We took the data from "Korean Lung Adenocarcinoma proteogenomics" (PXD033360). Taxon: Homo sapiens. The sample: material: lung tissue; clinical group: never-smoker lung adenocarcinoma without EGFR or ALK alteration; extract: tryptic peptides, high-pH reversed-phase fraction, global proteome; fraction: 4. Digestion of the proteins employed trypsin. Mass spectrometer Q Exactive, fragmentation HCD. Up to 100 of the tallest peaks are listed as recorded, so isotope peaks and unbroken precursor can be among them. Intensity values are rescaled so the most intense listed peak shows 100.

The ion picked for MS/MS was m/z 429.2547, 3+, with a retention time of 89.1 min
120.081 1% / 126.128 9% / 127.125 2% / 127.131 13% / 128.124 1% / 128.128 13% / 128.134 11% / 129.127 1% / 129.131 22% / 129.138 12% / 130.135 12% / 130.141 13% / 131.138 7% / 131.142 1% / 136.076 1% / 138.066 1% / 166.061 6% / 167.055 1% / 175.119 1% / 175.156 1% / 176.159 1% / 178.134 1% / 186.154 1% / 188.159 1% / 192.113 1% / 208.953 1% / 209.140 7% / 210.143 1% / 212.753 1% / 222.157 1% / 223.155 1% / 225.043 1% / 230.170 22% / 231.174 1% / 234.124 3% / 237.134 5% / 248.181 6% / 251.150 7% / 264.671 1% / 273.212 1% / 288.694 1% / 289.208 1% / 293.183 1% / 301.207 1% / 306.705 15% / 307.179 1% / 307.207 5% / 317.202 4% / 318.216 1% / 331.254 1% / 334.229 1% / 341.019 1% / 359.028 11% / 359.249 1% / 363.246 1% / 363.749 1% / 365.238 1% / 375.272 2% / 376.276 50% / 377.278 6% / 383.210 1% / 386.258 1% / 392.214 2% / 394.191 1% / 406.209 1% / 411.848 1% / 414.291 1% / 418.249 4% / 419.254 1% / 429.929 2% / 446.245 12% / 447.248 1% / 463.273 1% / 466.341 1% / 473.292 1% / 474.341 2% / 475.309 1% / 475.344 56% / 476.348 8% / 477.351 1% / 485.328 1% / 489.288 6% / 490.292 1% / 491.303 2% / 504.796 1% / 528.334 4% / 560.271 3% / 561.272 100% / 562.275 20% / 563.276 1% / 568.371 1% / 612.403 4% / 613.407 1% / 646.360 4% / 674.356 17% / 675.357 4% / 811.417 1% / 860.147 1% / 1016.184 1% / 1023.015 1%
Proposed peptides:
  [+229.1629]-SEDIHVK[+229.1629] | 0.99
PTMs: a TMT 6/10/11-plex tag on the N-terminus and a TMT 6/10/11-plex tag on K7; Intensity explained: 86%; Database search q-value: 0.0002; Protein: Intermembrane lipid transfer protein VPS13C (VPS13C, Q709C8); Species: Homo sapiens; Order not fixed by the main ion series: none
Labelled peaks: reporter ion 126.128; reporter ion 127.125; reporter ion 127.131; reporter ion 128.124; reporter ion 128.128; reporter ion 128.134; reporter ion 129.127; reporter ion 129.131; reporter ion 129.138; reporter ion 130.135; reporter ion 130.141; reporter ion 131.138; reporter ion 131.142; internal HV-CO 209.140; internal HV-CO 13C 210.143; internal IH-CO 223.155; intact tag 230.170; intact tag 13C 231.174; internal HV 237.134; internal IH 251.150; a1 289.208; y3++ 306.705; y3++ 13C 307.207; b1 317.202; y1-NH3 359.249; y4++ 363.246; y4++ 13C 363.749; y1 376.276; y1 13C 377.278; b5++ 406.209; a2 418.249; a2 13C 419.254; b2 446.245; b2 13C 447.248; y2 475.344; y2 13C 476.348; y2 13C2 477.351; b3 561.272; b3 13C 562.275; b3 13C2 563.276; y3 612.403; y3 13C 613.407; a4 646.360; b4 674.356; b4 13C 675.357; b5 811.417